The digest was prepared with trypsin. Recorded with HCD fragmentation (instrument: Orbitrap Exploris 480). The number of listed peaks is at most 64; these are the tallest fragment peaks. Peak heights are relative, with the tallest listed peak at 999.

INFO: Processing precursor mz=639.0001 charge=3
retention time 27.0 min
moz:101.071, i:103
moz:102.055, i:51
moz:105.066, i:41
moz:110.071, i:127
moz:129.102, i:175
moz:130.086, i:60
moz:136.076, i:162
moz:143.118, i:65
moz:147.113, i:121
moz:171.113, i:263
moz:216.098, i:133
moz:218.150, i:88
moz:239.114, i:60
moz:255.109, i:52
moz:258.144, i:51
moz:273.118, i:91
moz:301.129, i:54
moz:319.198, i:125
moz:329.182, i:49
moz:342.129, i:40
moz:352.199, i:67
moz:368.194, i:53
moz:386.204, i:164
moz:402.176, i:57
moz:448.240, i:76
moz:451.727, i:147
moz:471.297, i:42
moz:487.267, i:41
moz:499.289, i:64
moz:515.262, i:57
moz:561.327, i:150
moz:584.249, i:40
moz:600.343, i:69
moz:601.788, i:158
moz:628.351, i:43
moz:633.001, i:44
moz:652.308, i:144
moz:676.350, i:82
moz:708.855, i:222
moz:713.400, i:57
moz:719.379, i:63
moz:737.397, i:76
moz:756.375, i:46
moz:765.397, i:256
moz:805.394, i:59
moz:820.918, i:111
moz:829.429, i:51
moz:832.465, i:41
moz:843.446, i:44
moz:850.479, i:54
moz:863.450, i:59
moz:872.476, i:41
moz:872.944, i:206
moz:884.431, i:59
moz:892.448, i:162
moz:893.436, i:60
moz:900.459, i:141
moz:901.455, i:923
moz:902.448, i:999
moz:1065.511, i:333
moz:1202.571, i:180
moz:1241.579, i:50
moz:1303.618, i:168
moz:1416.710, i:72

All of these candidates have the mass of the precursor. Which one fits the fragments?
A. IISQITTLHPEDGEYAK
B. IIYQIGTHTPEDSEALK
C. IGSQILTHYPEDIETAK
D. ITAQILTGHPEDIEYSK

Answer C: IGSQILTHYPEDIETAK. Tally of matched b and y ions: 3 for A, 2 for B, 25 for C and 2 for D.

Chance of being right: 0.99
Peak labels: 902.448 = y8, 901.455 = y16^2, 1065.511 = y9, 171.113 = b2, 765.397 = y13^2, 708.855 = y12^2, 872.944 = y15^2, 1202.571 = y10, 129.102 = y1-18, 1303.618 = y11, 386.204 = b4, 136.076 = imm(Y), 892.448 = y16-18^2, 601.788 = y10^2, 561.327 = y5, 451.727 = y8^2, 652.308 = y11^2, 216.098 = int SQ, 110.071 = imm(H), 319.198 = y3, 147.113 = y1, 820.918 = y14-17^2, 101.071 = imm(Q), 273.118 = int GSQ, 218.150 = y2, 676.350 = y6, 448.240 = y4, 1416.710 = y12, 352.199 = int LTH, 143.118 = a2, 499.289 = b5, 239.114 = int TH, 130.086 = y1-17, 884.431 = y8-18, 805.394 = y7, 402.176 = int THY, 515.262 = int LTHY, 301.129 = int HY, 850.479 = b8, 368.194 = b4-18, 255.109 = int GSQ-18, 102.055 = imm(E), 258.144 = b3, 829.429 = y14^2, 329.182 = int SQI, 633.001 = precursor-18^3, 832.465 = b8-18, 342.129 = int PED